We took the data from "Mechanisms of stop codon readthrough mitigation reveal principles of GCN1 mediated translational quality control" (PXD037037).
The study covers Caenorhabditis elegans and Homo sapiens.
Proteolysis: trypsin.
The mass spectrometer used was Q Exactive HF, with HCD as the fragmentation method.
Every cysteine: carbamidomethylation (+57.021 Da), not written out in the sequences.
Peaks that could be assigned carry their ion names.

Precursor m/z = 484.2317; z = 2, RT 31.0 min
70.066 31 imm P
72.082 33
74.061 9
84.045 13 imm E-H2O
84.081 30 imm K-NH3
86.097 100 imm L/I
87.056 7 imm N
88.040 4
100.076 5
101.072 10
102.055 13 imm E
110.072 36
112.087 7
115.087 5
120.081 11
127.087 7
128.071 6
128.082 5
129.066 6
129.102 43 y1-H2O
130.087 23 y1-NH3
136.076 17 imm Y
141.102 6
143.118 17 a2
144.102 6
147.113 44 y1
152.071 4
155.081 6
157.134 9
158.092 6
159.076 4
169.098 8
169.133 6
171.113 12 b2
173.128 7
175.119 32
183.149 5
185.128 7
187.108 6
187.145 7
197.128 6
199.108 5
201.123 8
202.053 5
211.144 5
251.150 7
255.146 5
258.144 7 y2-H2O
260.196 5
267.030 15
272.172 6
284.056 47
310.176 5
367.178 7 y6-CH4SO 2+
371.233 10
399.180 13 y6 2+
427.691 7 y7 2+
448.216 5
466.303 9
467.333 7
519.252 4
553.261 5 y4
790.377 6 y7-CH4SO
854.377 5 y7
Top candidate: IGPM(ox)NYEK [probable]
PTMs: oxidation on M4; Formula: C42H66N10O14S; Monoisotopic mass: 966.4481 Da; Error: +0.8 ppm; Intensity explained: 49%; Bonds covered: 4 of 7; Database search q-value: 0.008; Protein: Large ribosomal subunit protein mL41 (mrpl-41, P90993); Protein positions: 36-43; Precursor neutral mass: 966.449 Da; Stretches of unproven order: P3-M4, N5-E7